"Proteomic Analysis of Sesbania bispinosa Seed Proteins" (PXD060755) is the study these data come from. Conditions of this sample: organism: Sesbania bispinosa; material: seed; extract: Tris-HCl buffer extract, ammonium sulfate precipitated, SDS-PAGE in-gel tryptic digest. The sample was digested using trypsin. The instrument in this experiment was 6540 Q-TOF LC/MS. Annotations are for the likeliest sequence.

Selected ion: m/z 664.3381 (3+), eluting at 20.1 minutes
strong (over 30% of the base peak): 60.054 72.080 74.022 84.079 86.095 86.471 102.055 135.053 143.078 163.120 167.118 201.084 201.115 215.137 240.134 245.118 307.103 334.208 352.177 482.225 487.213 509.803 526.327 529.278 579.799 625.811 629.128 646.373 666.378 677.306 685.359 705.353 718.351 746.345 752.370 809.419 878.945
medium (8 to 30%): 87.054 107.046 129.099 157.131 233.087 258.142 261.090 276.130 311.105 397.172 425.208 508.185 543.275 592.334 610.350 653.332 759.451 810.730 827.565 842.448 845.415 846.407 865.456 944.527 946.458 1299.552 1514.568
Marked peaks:
72.080 → immonium V
646.373 → y6
86.095 → immonium L/I
102.055 → immonium E
746.345 → b6
215.137 → y4-17^2
84.079 → immonium K-17
718.351 → a6
752.370 → y14^2
129.099 → y1-18
845.415 → b7
87.054 → immonium N
946.458 → b8
759.451 → y7
846.407 → b7 13C
Suggested sequence: SMLREEVTGNDIAEIVSK
How sure: fairly high
Modified residues: none; Explained intensity: 27%; Measured neutral mass: 1989.992 Da